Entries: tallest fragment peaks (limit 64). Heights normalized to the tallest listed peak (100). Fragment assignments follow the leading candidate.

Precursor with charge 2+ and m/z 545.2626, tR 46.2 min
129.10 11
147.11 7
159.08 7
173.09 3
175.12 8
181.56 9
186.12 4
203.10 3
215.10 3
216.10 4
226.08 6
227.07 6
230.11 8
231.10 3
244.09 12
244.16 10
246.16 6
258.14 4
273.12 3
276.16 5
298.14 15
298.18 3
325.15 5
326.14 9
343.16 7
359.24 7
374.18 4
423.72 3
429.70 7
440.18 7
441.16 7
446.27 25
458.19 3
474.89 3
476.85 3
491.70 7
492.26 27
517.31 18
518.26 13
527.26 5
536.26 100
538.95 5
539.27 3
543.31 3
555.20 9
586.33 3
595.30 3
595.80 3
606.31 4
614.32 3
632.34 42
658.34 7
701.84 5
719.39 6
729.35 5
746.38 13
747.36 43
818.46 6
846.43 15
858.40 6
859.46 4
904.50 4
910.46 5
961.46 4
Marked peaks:
175.12	y1 +R
517.31	y4 +DVK
632.34	y5 +D
747.36	y6 +D
374.18	y6++
846.43	y7 +V
423.72	y7++
244.09	b2 +NE
343.16	b3 +V
458.19	b4 +D
614.32	y5-H2O
729.35	y6-H2O
226.08	b2-H2O
227.07	b2-NH3
325.15	b3-H2O
326.14	b3-NH3
440.18	b4-H2O
441.16	b4-NH3
555.20	b5-H2O
216.10	a2
536.26	parent-H2O++
215.10	internal-VD
Hits:
1) NEVDDDVKR (confidence 0.75)
2) another sequence or form (confidence 0.25)
Apparently also in the isolation window: SGQVLEVSGSK (2+, m/z 545.79): y1 147.11, b3 273.12, y6 606.31, y7 719.39, y8 818.46

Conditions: Organism(s): Mus musculus. Recorded for this sample: strain: immortalized bone-marrow-derived macrophages (iBMDM); material: cells; genotype: wild type; treatment: Pam3CSK4 priming then transfected Kdo2-lipid A (double stimulation); time: 6 h priming then 24 h transfection. The protease here was trypsin. Setup: LTQ Orbitrap Elite, HCD.